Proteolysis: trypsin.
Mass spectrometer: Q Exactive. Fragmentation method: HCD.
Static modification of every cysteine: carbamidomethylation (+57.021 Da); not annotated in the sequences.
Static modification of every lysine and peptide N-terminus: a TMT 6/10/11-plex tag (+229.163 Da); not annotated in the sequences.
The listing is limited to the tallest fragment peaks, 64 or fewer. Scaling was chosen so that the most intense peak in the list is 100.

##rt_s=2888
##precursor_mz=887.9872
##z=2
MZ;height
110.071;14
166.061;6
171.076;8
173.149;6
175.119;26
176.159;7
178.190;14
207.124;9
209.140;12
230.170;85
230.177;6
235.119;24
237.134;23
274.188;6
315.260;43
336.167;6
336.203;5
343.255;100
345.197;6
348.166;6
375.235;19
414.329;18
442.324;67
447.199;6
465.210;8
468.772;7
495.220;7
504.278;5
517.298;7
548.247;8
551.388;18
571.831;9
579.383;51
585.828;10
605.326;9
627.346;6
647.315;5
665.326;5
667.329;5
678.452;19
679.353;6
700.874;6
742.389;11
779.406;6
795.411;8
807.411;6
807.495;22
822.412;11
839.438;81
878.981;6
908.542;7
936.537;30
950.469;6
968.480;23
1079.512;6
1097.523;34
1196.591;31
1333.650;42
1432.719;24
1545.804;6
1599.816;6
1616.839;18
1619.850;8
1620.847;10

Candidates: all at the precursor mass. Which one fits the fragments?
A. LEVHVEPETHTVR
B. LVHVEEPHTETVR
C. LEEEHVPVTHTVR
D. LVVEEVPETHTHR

It is B, LVHVEEPHTETVR. The matched b and y ions number 13 for A, 23 for B, 7 for C and 6 for D.

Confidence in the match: almost certain
Annotation: immonium H (110.07), y1 (175.12), internal PH-CO (207.12), internal VH-CO (209.14), intact tag (230.17), internal PH (235.12), internal VH (237.13), y2 (274.19), a1 (315.26), internal PHT (336.17), internal VHV (336.20), b1 (343.26), y3 (375.24), a2 (414.33), b2 (442.32), internal EPHT (465.21), b6++ (468.77), internal HVEE (495.22), y4 (504.28), b7++ (517.30), a3 (551.39), b3 (579.38), b8++ (585.83), y5 (605.33), b9-H2O++ (627.35), internal PHTETV (665.33), y11++ (667.33), b4 (678.45), b10++ (700.87), y6 (742.39), b5 (807.50), y7-NH3 (822.41), y7 (839.44), precursor-H2O++ (878.98), a6 (908.54), b6 (936.54), y8-H2O (950.47), y8 (968.48), y9-H2O (1079.51), y9 (1097.52), y10 (1196.59), y11 (1333.65), y12 (1432.72)